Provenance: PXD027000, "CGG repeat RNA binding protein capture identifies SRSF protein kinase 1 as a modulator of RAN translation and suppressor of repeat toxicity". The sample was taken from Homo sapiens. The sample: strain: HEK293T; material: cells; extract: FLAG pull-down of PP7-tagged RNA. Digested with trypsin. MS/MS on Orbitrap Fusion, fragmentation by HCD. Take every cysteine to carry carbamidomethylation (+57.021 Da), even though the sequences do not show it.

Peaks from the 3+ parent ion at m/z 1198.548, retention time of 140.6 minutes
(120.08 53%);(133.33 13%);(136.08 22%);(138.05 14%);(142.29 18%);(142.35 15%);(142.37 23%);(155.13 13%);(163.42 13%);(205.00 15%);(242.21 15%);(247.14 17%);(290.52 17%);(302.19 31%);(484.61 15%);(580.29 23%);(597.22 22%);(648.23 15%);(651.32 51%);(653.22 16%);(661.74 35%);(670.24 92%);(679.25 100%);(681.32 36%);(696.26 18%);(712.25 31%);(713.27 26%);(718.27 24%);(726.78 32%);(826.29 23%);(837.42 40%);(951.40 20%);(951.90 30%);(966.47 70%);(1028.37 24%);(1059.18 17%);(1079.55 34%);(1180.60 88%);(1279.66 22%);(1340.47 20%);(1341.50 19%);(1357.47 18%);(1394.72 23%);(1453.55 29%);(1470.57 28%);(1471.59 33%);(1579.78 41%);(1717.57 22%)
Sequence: HDSEQDNSDNNTIFVQGLGENVTIESVADYFK[Label:13C(6)15N(2)], very strong
Modified residues: a heavy SILAC label on K32; Calculated mass: 3592.6321 Da; Explained intensity: 69%; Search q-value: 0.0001; Protein: RNA-binding protein FUS (FUS, P35637); Residues: 275-306; Species: Homo sapiens; Measured neutral mass: 3592.622 Da
Fragment annotation:
120.08	immonium F
136.08	immonium Y
155.13	y1+
247.14	internal FV
302.19	y2+
580.29	y4+
597.22	b5+
651.32	y5+
670.24	b12-H2O++
679.25	b12++
712.25	b6+
726.78	b13-H2O++
826.29	b7+
837.42	y7+
951.40	b17++
951.90	b17++ 13C
966.47	y8+
1028.37	b9+
1079.55	y9+
1180.60	y10+
1279.66	y11+
1340.47	b12-NH3+
1357.47	b12+
1453.55	b13-NH3+
1470.57	b13+
1579.78	y14+